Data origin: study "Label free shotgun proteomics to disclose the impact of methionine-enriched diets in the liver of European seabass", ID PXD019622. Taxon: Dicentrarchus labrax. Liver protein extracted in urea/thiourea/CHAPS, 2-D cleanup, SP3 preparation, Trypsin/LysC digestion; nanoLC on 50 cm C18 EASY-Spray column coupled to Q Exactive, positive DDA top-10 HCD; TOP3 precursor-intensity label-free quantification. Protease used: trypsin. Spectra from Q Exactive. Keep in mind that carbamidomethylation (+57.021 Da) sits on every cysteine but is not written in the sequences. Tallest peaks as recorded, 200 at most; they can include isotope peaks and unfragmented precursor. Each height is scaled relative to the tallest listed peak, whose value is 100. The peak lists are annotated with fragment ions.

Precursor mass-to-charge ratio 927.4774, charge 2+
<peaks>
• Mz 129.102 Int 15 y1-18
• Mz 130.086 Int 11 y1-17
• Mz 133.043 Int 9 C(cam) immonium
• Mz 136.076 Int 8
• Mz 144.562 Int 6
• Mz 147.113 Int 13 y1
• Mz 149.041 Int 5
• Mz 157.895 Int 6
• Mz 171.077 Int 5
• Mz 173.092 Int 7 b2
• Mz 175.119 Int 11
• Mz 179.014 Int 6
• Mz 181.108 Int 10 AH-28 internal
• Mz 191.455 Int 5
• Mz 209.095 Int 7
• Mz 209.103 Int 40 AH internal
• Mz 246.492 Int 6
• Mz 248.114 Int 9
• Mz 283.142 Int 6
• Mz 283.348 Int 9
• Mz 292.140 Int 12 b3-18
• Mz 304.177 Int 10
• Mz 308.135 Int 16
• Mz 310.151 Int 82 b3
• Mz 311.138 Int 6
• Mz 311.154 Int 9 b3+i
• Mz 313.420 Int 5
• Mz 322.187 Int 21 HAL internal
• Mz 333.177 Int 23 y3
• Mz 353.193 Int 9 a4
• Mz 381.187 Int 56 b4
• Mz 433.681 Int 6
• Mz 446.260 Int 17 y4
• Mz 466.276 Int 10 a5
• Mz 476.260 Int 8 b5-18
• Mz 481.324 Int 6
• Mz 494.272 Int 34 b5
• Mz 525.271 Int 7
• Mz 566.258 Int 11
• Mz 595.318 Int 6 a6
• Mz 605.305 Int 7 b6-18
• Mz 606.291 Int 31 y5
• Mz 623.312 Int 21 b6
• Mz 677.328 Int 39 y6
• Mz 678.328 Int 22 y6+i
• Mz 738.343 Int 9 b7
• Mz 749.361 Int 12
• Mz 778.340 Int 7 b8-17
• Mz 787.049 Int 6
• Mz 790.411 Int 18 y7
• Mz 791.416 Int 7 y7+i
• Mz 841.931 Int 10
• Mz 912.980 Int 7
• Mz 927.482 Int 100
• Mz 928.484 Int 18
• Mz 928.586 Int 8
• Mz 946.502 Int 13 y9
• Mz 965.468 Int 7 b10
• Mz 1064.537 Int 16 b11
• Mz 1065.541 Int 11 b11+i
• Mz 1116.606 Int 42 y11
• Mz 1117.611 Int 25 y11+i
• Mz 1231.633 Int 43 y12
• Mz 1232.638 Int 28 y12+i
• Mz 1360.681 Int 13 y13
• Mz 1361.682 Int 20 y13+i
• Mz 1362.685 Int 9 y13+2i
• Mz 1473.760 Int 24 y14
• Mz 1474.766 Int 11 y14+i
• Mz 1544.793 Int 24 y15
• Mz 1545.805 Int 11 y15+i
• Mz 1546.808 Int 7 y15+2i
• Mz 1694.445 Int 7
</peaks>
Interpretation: TAHALEN(+0.98)GLGVIACIGEK - 0.99
Formula: C79H132N22O27S
Precursor error: +2.7 ppm
Backbone bonds with an ion: 14 of 17
Order not shown by the fragments: T1-A2, G8-L9, G16-E17